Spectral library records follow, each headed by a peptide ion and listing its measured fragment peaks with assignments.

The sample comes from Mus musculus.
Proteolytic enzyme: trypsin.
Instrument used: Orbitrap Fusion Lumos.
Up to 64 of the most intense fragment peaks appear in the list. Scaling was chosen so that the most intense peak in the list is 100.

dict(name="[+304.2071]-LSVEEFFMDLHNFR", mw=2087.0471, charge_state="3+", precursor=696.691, Mz=[102.055, 104.054, 110.072, 110.591, 120.070, 120.081, 125.748, 141.441, 171.142, 175.120, 230.172, 251.150, 252.113, 259.093, 287.150, 293.703, 295.144, 305.170, 305.214, 339.395, 390.306, 418.299, 419.206, 436.234, 487.324, 505.332, 556.263, 569.319, 573.290, 576.409, 586.392, 604.401, 610.345, 625.341, 626.340, 669.381, 686.376, 732.432, 733.444, 801.399, 834.502, 862.486, 932.438, 934.424, 981.551, 982.583, 1009.564, 1079.517, 1080.514, 1514.386], rel_int=[24, 5, 17, 3, 6, 100, 3, 3, 4, 8, 6, 5, 4, 5, 6, 3, 4, 3, 8, 4, 4, 11, 4, 9, 8, 24, 5, 10, 15, 5, 6, 24, 5, 6, 31, 29, 29, 5, 28, 22, 5, 36, 18, 5, 4, 4, 8, 8, 9, 3], ann=["imm. E", "imm. M", "imm. H", "", "", "imm. F", "", "", "", "y1", "", "internal-LH", "", "internal-EE", "y4++", "", "internal-FF", "", "tag ion", "", "a1", "b1", "y3-NH3", "y3", "b2-H2O", "b2", "y4-NH3", "", "y4", "a3", "b3-H2O", "b3", "", "", "", "", "y5", "", "b4", "y6", "", "b5", "y7", "", "", "", "b6", "y8", "y8 M+1", ""])
Probability: 0.99

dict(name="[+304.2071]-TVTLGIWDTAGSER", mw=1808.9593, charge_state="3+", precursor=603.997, Mz=[137.382, 143.118, 153.875, 156.997, 159.092, 170.060, 175.120, 230.172, 248.192, 256.091, 269.127, 285.091, 295.335, 305.216, 337.320, 391.198, 406.265, 448.218, 487.317, 505.332, 519.251, 588.376, 589.370, 606.381, 620.303, 701.448, 717.324, 719.464, 735.326, 776.484, 889.572, 921.418], rel_int=[6, 8, 6, 6, 84, 9, 36, 7, 7, 7, 8, 8, 6, 6, 6, 11, 29, 24, 8, 26, 17, 18, 7, 52, 48, 9, 11, 23, 51, 100, 11, 32], ann=["", "", "", "", "imm. W", "", "y1", "", "", "", "", "", "", "tag ion", "", "y3", "b1", "y4", "b2-H2O", "b2", "y5", "b3-H2O", "", "b3", "y6", "b4-H2O", "y7-H2O", "b4", "y7", "b5", "b6", "y8"])
Probability: 0.99

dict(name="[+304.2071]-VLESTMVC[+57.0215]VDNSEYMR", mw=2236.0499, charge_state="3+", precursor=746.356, Mz=[102.055, 104.053, 110.072, 120.082, 136.077, 159.093, 171.078, 175.120, 199.072, 203.122, 230.172, 232.113, 260.107, 289.134, 305.216, 306.162, 312.156, 323.225, 323.710, 374.205, 375.136, 376.289, 399.741, 404.284, 408.746, 409.722, 434.262, 451.323, 452.287, 463.288, 469.225, 517.369, 564.406, 618.399, 619.337, 638.368, 646.412, 685.300, 695.450, 715.434, 718.424, 733.447, 767.424, 768.411, 782.311, 790.458, 798.470, 799.339, 806.498, 816.483, 818.433, 824.492, 834.492, 897.344, 914.371, 931.522, 937.545, 947.523, 965.532, 1013.439, 1064.606, 1156.450, 1173.474, 1272.538], rel_int=[28, 80, 47, 12, 19, 8, 11, 49, 9, 10, 17, 42, 16, 13, 18, 13, 9, 9, 8, 15, 11, 15, 13, 81, 14, 15, 10, 32, 10, 10, 20, 81, 18, 12, 10, 9, 74, 20, 12, 59, 15, 41, 15, 10, 18, 19, 13, 62, 17, 98, 42, 12, 100, 14, 73, 20, 10, 19, 35, 41, 9, 10, 63, 19], ann=["imm. E", "imm. M", "", "", "imm. Y", "", "", "y1", "", "", "", "internal-VC[+57.0215]-CO", "internal-VC[+57.0215]", "y2-NH3", "tag ion", "y2", "", "", "", "", "internal-C[+57.0215]VD", "a1", "", "b1", "", "", "", "", "", "", "y3", "b2", "", "", "", "", "b3", "y5", "", "b4-H2O", "", "b4", "", "", "y6-NH3", "", "", "y6", "a5", "b5-H2O", "", "", "b5", "y7-NH3", "y7", "", "a6", "b6-H2O", "b6", "y8", "b7", "y9-NH3", "y9", "y10"])
Probability: 0.90

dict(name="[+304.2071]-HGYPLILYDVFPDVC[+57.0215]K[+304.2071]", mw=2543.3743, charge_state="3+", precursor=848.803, Mz=[101.071, 120.081, 136.076, 159.092, 183.150, 185.093, 211.145, 213.088, 219.151, 226.120, 229.121, 230.171, 305.216, 312.156, 317.688, 324.231, 331.684, 380.211, 388.289, 392.183, 392.249, 422.755, 436.754, 442.276, 449.270, 451.323, 459.772, 461.756, 479.297, 493.296, 494.773, 499.297, 519.348, 522.360, 549.841, 550.338, 611.353, 634.372, 662.361, 689.387, 693.425, 710.421, 753.911, 754.418, 754.912, 763.416, 811.420, 811.924, 820.457, 825.448, 844.504, 872.502, 884.976, 885.460, 918.537, 919.527, 921.501, 922.503, 935.003, 935.494, 985.581, 988.545, 1006.562, 1467.716], rel_int=[9, 84, 17, 21, 16, 8, 15, 27, 7, 7, 6, 25, 20, 7, 9, 10, 37, 27, 10, 7, 7, 27, 78, 13, 6, 70, 7, 6, 17, 34, 10, 24, 6, 21, 8, 9, 34, 59, 100, 9, 18, 19, 9, 9, 9, 10, 17, 33, 28, 15, 7, 24, 9, 16, 23, 22, 6, 36, 6, 9, 13, 25, 12, 11], ann=["", "imm. F", "imm. Y", "", "internal-PL-CO", "internal-PD-CO", "internal-PL", "internal-PD", "", "", "", "", "tag ion", "internal-PDV", "", "internal-PLI", "b3++", "b4++", "", "internal-LYD", "", "", "b5++", "b1", "", "y1", "", "y5++", "", "b6++", "", "b2", "", "", "b7++", "b7++ M+1", "y2", "a3", "b3", "", "", "y3", "", "", "", "", "", "", "", "y4", "a5", "b5", "y12-NH3++", "", "", "", "", "y5", "", "", "b6", "", "", ""])
Probability: 0.99